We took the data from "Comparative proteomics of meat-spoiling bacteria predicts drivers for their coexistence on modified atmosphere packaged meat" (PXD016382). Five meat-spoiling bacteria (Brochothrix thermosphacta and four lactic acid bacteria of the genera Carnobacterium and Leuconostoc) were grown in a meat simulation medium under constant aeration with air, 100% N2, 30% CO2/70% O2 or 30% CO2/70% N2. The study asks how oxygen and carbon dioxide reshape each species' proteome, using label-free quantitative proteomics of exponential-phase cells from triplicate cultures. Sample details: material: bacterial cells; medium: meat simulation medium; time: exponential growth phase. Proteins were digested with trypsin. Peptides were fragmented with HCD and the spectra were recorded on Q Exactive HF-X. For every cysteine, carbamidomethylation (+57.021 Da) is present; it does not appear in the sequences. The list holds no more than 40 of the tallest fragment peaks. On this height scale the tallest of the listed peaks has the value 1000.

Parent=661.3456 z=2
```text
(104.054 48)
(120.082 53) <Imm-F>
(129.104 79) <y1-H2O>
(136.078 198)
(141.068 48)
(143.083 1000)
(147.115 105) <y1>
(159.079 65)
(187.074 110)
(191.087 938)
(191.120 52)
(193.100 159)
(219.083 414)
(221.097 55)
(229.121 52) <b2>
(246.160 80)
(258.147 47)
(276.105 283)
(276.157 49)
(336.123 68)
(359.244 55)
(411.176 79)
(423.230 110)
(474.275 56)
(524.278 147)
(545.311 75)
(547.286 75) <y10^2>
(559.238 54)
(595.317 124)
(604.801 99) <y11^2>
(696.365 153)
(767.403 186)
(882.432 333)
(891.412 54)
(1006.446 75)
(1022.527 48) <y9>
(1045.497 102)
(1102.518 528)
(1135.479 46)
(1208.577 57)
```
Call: IN(+0.98)AGEDFDKLAK (prob. 70%)
Precursor neutral mass: 1320.677 Da